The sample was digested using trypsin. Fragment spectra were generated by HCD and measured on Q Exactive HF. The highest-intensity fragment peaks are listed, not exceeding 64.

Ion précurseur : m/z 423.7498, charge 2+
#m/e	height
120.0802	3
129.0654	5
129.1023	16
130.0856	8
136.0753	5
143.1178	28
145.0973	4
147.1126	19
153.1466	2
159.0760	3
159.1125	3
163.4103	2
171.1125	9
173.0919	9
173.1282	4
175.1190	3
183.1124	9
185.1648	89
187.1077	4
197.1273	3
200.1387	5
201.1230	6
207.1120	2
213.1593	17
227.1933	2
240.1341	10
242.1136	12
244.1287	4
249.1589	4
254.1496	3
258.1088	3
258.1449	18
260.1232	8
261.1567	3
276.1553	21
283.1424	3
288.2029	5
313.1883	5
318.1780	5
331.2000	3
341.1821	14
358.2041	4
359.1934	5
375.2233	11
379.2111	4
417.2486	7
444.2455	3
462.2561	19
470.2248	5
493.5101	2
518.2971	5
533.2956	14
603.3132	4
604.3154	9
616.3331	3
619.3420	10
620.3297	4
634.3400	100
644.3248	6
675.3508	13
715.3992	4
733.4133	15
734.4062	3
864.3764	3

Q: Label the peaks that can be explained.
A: 147.1126 -> y1, 276.1553 -> y2, 375.2233 -> y3, 462.2561 -> y4, 533.2956 -> y5, 634.3400 -> y6, 733.4133 -> y7, 213.1593 -> b2, 129.1023 -> y1-H2O, 130.0856 -> y1-NH3, 258.1449 -> y2-H2O, 444.2455 -> y4-H2O, 616.3331 -> y6-H2O, 715.3992 -> y7-H2O, 185.1648 -> a2, 145.0973 -> int TA-CO, 159.0760 -> int AS, 159.1125 -> int SV-CO, 173.0919 -> int TA, 173.1282 -> int VT-CO, 183.1124 -> int VT-H2O, 187.1077 -> int SV, 201.1230 -> int VT, 242.1136 -> int TAS-H2O, 260.1232 -> int TAS, 359.1934 -> int VTAS

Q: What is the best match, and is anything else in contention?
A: LVTASVEK
ID confidence: 99%

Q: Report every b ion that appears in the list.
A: b2.

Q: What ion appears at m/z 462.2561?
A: m/z 462.2561 = y4; the last 4 residues (SVEK), charge 1+.

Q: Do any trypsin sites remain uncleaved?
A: None were missed.

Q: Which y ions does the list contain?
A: y1, y2, y3, y4, y5, y6 and y7.